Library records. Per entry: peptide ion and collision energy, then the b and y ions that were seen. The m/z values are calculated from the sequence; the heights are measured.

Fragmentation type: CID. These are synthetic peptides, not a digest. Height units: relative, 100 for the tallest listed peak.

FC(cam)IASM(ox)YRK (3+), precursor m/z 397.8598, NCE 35
147.113	1	y1
233.642	1	y3^2+
303.214	1	y2
307.160	1	y4^2+
308.106	26	b2
350.676	5	y5^2+
386.195	22	y6^2+
421.190	2	b3
442.737	100	y7^2+
466.277	2	y3
492.228	1	b4
522.752	38	y8^2+
523.233	25	b8^2+
579.260	1	b5
613.313	1	y4
700.345	2	y5
771.382	1	y6

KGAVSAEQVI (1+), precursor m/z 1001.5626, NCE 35
356.229	3	b4
359.229	1	y3
443.261	3	b5
488.271	1	y4
514.298	7	b6
559.309	1	y5
643.341	24	b7
646.341	1	y6
745.409	1	y7
771.400	28	b8
816.446	1	y8
870.468	100	b9
873.468	2	y9

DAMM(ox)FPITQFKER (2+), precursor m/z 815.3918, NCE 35
304.162	2	y2
318.112	4	b3
432.257	3	y3
461.261	1	y7^2+
465.147	8	b4
509.788	7	y8^2+
579.325	9	y4
583.322	9	y9^2+
612.216	8	b5
656.840	11	y10^2+
663.815	4	b11^2+
707.383	9	y5
709.268	4	b6
722.360	21	y11^2+
728.336	3	b12^2+
757.878	56	y12^2+
808.431	12	y6
822.352	2	b7
921.515	7	y7
923.400	4	b8
1018.568	100	y8
1051.459	1	b9
1165.636	27	y9
1198.527	3	b10
1312.672	3	y10
1326.622	1	b11
1443.712	1	y11
1455.665	5	b12
1514.749	1	y12

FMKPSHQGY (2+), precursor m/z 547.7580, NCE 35
182.081	5	y1
239.103	4	y2
279.116	10	b2
296.130	1	y5^2+
296.152	1	b5^2+
344.656	1	y6^2+
364.681	2	b6^2+
367.161	9	y3
407.211	6	b3
408.704	32	y7^2+
428.710	46	b7^2+
457.221	27	b8^2+
474.224	8	y8^2+
504.220	9	y4
504.264	9	b4
591.252	4	y5
591.296	4	b5
688.305	100	y6
728.355	30	b6
816.400	39	y7
856.413	5	b7
913.435	1	b8
947.440	2	y8

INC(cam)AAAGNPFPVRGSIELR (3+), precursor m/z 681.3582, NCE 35
209.126	1	y3^2+
228.134	5	b2
265.668	1	y4^2+
288.203	3	y2
337.695	1	y6^2+
388.165	10	b3
415.746	2	y7^2+
417.246	6	y3
459.202	6	b4
465.280	1	y8^2+
513.806	14	y9^2+
530.239	11	b5
530.330	11	y4
587.341	10	y10^2+
601.276	11	b6
617.362	3	y5
635.867	44	y11^2+
692.888	14	y12^2+
713.356	2	b14^2+
721.399	87	y13^2+
756.872	96	b15^2+
756.918	96	y14^2+
772.341	6	b8
792.436	100	y15^2+
813.414	4	b16^2+
827.955	71	y16^2+
869.393	4	b9
877.936	3	b17^2+
907.970	52	y17^2+
929.553	2	y8
934.478	3	b18^2+
964.992	9	y18^2+
1016.462	1	b10
1026.605	1	y9
1113.515	1	b11
1384.770	1	y12

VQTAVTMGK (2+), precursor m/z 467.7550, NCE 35
147.113	1	y1
204.134	1	y2
228.134	34	b2
268.149	1	y5^2+
303.668	1	y6^2+
329.182	7	b3
335.175	2	y3
354.191	1	y7^2+
400.219	3	b4
418.221	7	y8^2+
436.222	7	y4
499.287	2	b5
535.291	6	y5
600.335	1	b6
606.328	13	y6
707.376	100	y7
731.376	1	b7
788.397	1	b8
835.434	2	y8

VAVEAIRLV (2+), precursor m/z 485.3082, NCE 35
171.113	17	b2
231.170	16	y2
250.681	1	y4^2+
270.181	18	b3
286.200	1	y5^2+
350.721	1	y6^2+
370.227	29	b7^2+
387.271	39	y3
399.224	25	b4
400.255	100	y7^2+
426.769	41	b8^2+
435.774	5	y8^2+
470.261	24	b5
500.355	53	y4
571.393	65	y5
583.345	20	b6
700.435	70	y6
739.446	35	b7
799.504	47	y7
852.530	18	b8
870.541	6	y8

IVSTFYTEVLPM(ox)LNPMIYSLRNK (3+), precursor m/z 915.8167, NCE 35
261.156	1	y2
300.192	1	b3
309.190	1	y5^2+
401.239	1	b4
417.257	1	y3
447.264	1	y7^2+
530.341	3	y4
548.308	2	b5
561.310	2	y9^2+
617.373	1	y5
618.332	3	y10^2+
674.874	2	y11^2+
711.371	5	b6
748.392	2	y12^2+
780.436	18	y6
796.918	100	y13^2+
812.419	4	b7
853.460	32	y14^2+
893.520	8	y7
902.994	14	y15^2+
941.461	7	b8
967.516	18	y16^2+
1018.039	31	y17^2+
1024.561	3	y8
1040.530	6	b9
1099.571	46	y18^2+
1121.614	3	y9
1153.614	11	b10
1173.105	13	y19^2+
1223.629	6	y20^2+
1235.656	2	y10
1250.667	3	b11
1267.145	53	y21^2+
1316.679	2	y22^2+
1348.741	1	y11
1397.702	1	b12
1495.776	1	y12
1510.786	1	b13
1592.829	1	y13
1804.981	1	y15
1852.922	1	b16